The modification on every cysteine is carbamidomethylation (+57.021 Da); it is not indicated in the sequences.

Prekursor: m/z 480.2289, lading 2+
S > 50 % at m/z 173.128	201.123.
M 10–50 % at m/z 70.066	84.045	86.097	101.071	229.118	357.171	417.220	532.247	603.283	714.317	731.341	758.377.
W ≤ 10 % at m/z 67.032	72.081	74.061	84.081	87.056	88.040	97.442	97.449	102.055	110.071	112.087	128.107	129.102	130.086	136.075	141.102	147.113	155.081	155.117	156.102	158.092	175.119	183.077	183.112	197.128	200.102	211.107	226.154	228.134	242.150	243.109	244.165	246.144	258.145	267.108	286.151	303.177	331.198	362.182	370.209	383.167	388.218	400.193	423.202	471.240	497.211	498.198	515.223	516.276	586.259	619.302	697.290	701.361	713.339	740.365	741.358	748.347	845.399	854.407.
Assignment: DLQADNQR, 99%
Modifications: none
Chemical formula: C37H62N14O16
Mass error: -3.7 ppm
Bonds covered: 6 of 7
From protein: Nuclear distribution protein nudE-like 1 (Ndel1, Q9ERR1)
Protein positions: 64-71
Observed mass: 958.443 Da
What each peak is:
imm(Q-17) 84.045
imm(L/I) 86.097
imm(N) 87.056
a1 88.040
imm(Q) 101.071
imm(R-17) 112.087
y1-17 158.092
y1 175.119
internal-QA 200.102
a2 201.123
b2-18 211.107
b2 229.118
internal-LQ 242.150
internal-NQ 243.109
y2-17 286.151
y2 303.177
y3-17 400.193
y3 417.220
y4-17 515.223
y4 532.247
y5-17 586.259
y5 603.283
y6-18 713.339
y6-17 714.317
y6 731.341

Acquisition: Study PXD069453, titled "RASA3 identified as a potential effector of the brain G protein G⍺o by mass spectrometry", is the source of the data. Sample from Mus musculus. The sample: material: whole brain lysate immunoprecipitate; treatment: anti-Gαo IP, GTPγS; dose: 100 µM nucleotide; extract: gel plug in-gel tryptic digest. Digest: trypsin. The fragmentation method was HCD, and the measurements were made on Q Exactive Plus.